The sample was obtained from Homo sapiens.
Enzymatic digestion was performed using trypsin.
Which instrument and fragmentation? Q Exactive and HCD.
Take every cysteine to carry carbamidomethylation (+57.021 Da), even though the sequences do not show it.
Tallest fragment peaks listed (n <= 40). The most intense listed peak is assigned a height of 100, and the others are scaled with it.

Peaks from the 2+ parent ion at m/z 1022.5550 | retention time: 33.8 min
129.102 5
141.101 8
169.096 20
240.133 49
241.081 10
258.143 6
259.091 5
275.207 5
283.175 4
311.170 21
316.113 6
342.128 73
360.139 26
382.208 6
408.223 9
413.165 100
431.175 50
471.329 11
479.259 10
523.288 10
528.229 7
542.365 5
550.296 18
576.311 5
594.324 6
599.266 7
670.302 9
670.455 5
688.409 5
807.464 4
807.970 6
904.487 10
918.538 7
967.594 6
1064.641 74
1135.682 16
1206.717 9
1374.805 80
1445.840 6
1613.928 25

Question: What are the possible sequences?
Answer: (+42.01)-SETAPAAPAAAPPAEKAPVKK [very strong]

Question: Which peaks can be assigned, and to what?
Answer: y2 (275.207); y4 (471.329); y5 (542.365); y6 (670.455); y9 (967.594); y10 (1064.641); y11 (1135.682); y12 (1206.717); y14 (1374.805); y15 (1445.840); y17 (1613.928); y17++ (807.464); b2 (259.091); b3 (360.139); b4 (431.175); b5 (528.229); b6 (599.266); b7 (670.302); y1-H2O (129.102); b2-H2O (241.081); b3-H2O (342.128); b4-H2O (413.165); internal AP-CO (141.101); internal AP (169.096); internal APA (240.133); internal EK (258.143); internal APAA (311.170); internal PAAPA (408.223); internal PAAPAA (479.259); internal PPAEK (523.288); internal PPAEKA (594.324); y17++ isotope (807.970)

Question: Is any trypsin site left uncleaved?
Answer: 2, namely after K16 and K20.